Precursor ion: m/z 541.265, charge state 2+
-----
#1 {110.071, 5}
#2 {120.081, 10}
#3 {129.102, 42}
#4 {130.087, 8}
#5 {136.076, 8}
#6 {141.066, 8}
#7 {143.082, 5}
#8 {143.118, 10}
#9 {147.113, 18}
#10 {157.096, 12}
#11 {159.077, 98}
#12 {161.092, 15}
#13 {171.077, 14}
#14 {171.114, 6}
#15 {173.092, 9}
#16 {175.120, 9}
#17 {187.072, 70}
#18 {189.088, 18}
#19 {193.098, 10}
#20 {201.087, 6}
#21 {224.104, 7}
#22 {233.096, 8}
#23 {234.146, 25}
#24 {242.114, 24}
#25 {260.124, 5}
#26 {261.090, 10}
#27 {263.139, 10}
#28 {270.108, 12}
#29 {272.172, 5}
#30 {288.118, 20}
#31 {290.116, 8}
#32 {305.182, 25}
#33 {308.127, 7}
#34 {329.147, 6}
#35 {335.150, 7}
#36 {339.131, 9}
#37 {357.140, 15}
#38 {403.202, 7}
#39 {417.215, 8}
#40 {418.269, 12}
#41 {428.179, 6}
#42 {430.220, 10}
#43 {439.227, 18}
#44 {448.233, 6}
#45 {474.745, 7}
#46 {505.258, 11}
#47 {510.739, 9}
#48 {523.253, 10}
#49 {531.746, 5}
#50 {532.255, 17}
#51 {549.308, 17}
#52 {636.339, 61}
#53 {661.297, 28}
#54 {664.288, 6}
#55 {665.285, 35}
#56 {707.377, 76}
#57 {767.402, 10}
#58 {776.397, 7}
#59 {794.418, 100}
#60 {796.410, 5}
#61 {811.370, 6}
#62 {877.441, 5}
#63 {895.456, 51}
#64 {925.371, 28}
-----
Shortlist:
#1 DATSASMLASK: very strong
Formula: C43H76N12O18S | Monoisotopic mass: 1080.5121 Da | Protein's organism: Mus musculus | Neutral mass: 1080.515 Da
Assigned peaks:
147.113 y1
234.146 y2
305.182 y3
418.269 y4
549.308 y5
636.339 y6
707.377 y7
895.456 y9
448.233 y9^2
187.072 b2
288.118 b3
129.102 y1-18
130.087 y1-17
776.397 y8-18
877.441 y9-18
439.227 y9-18^2
474.745 y10-18^2
270.108 b3-18
357.140 b4-18
428.179 b5-18
159.077 a2
260.124 a3
532.255 p-18^2
161.092 int. TS-28
171.077 int. TS-18
173.092 int. AT
189.088 int. TS
290.116 int. ASM
403.202 int. ASML

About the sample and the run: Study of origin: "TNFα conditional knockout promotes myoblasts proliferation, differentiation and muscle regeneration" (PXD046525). Species: Mus musculus. Proteolysis was carried out with trypsin. The peptide ions were fragmented by HCD; the mass spectrometer was Orbitrap Exploris 480.